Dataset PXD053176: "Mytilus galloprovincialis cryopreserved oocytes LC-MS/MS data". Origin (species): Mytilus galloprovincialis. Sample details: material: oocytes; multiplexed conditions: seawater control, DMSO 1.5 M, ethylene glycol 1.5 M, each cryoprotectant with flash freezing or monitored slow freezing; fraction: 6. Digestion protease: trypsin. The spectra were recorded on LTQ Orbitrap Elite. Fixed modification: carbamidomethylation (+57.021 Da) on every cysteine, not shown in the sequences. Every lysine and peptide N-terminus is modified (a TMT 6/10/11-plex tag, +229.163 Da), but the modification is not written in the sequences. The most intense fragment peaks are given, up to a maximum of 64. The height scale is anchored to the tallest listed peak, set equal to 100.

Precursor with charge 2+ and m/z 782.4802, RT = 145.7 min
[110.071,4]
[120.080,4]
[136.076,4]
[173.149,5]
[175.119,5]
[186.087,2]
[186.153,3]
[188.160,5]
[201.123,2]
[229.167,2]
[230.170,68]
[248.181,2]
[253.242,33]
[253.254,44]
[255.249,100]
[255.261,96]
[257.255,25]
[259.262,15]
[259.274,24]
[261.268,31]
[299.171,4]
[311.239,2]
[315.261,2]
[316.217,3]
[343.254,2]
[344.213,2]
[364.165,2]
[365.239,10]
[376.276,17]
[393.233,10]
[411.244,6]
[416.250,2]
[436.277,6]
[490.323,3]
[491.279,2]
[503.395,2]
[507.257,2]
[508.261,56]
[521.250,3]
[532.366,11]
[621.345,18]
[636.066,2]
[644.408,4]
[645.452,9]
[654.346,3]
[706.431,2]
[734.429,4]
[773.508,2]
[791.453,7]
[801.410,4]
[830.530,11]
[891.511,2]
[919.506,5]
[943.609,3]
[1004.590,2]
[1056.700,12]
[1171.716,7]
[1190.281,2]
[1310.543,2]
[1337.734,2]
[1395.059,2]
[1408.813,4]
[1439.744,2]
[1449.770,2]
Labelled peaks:
* 230.170 = whole tag
* 508.261 = b2
* 621.345 = b3
* 376.276 = y1
* 1056.700 = y8
* 830.530 = y6
* 532.366 = y3
* 365.239 = a1
* 393.233 = b1
* 645.452 = y4
* 1171.716 = y9
* 791.453 = b5
* 919.506 = b6
* 299.171 = int. IGQ
* 734.429 = b4
* 136.076 = Imm-Y
* 943.609 = y7
* 773.508 = y5
* 706.431 = a4
* 891.511 = a6
Leading candidate: YN[Deamidated]LIGQLGVK
Confidence in the match: 99%
Chemical formula: C67[13C]8H124N14[15N]2O19 | Monoisotopic mass: 1562.9438 Da | Error: +1.3 ppm | Intensity explained: 35% | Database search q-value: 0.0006 | Residues the ladder does not order: G8-V9